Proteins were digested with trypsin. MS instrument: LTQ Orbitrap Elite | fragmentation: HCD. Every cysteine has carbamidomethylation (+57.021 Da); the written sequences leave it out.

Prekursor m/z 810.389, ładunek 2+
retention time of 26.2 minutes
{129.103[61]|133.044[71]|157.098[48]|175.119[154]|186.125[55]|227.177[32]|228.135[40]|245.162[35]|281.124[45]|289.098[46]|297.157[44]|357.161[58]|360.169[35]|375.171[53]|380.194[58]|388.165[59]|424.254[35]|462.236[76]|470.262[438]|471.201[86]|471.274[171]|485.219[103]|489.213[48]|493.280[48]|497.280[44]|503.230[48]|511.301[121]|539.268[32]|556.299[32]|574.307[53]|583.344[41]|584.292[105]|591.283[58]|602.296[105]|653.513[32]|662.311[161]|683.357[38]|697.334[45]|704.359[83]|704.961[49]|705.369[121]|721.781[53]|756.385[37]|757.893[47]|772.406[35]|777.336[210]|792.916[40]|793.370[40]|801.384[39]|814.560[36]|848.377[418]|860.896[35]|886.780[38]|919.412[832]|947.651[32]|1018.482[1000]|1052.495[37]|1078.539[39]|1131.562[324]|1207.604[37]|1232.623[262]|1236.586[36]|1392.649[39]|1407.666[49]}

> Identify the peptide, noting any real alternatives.
VGACTIVAADAETADR
ID confidence: very high

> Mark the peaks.
175.119,y1
462.236,y4
591.283,y5
662.311,y6
777.336,y7
848.377,y8
919.412,y9
1018.482,y10
1131.562,y11
1232.623,y12
1392.649,y13
157.098,b2
228.135,b3
388.165,b4
489.213,b5
602.296,b6
772.406,b8
471.201,b5-H2O
584.292,b6-H2O
683.357,b7-H2O
129.103,a2
360.169,a4
574.307,a6
801.384,p-H2O++
289.098,int. GAC
357.161,int. CTI-H2O
375.171,int. CTI
133.044,imm. C(cam)

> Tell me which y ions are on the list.
y1, y4, y5, y6, y7, y8, y9, y10, y11, y12 and y13.